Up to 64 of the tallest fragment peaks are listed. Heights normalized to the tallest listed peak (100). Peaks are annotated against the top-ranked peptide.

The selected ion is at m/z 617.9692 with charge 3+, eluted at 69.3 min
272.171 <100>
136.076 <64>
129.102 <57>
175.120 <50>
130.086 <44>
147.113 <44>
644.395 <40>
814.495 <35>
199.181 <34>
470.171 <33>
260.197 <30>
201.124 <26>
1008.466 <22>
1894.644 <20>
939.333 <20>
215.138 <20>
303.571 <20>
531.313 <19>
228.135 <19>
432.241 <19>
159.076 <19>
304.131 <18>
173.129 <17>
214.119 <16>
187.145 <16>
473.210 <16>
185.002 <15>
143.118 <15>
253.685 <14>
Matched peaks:
ion	m/z
y1	147.113
y2	260.197
y4	432.241
y5	531.313
y6	644.395
y8	814.495
b7	939.333
b7(2+)	470.171
y1-H2O	129.102
y1-NH3	130.086
immonium Y	136.076
Likeliest peptide: M(ox)YHQTM(ox)DVAVLVGDLK (90%)
Formula: C80H130N20O26S2
Theoretical neutral mass: 1850.8907 Da
Precursor error: -2.6 ppm
Share of listed intensity explained: 47%
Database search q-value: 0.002

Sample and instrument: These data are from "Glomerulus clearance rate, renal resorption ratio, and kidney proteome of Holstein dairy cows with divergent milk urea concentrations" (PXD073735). Taxon: Bos taurus. Proteins were cut into peptides with trypsin. Instrument of acquisition: Q Exactive HF.